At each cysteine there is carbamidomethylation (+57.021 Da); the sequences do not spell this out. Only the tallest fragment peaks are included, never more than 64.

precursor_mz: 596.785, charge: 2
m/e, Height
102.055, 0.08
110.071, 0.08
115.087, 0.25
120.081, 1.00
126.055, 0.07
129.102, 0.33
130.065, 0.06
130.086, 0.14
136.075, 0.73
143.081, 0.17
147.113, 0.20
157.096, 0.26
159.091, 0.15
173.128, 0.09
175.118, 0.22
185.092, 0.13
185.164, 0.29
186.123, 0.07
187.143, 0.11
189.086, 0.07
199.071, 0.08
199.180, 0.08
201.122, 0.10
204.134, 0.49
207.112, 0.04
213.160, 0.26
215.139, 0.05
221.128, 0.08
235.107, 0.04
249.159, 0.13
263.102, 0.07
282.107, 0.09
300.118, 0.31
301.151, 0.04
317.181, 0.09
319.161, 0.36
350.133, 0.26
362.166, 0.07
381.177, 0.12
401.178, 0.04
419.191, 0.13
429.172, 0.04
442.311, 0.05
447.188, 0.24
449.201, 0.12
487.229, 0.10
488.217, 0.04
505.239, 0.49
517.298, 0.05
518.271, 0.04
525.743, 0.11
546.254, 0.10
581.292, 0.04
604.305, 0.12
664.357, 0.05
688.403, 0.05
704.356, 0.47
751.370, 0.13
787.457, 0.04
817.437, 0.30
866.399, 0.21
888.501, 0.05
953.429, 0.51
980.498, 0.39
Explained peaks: 147.113: y1, 204.134: y2, 319.161: y3, 505.239: y4, 604.305: y5, 751.370: y6, 866.399: y7, 953.429: y8, 525.743: y9(2+), 143.081: b2, 129.102: y1-H2O, 130.086: y1-NH3, 186.123: y2-H2O, 301.151: y3-H2O, 487.229: y4-H2O, 488.217: y4-NH3, 115.087: a2, 157.096: int(PS-CO), 185.092: int(PS), 235.107: int(DF-CO), 263.102: int(DF), 282.107: int(PSD-H2O), 300.118: int(PSD), 350.133: int(SDF), 362.166: int(DFV), 401.178: int(VWD), 447.188: int(PSDF), 449.201: int(SDFV), 546.254: int(PSDFV), 120.081: immonium F, 159.091: immonium W
Suggested sequence: AAPSDFVWDGK 99%
Modifications: none
Theoretical neutral mass: 1191.5560 Da
Bonds covered: 9 of 10
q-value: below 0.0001
From protein: OmpA-like domain-containing protein (HMPREF9195_00885, A0AA87NSX2)
Location: 531-541
Neutral mass: 1191.555 Da
Residues the ladder does not order: none

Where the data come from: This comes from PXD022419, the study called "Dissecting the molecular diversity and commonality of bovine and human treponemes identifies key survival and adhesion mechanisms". The sample: material: cell pellet. The sample was digested using trypsin. Instrument | Q Exactive.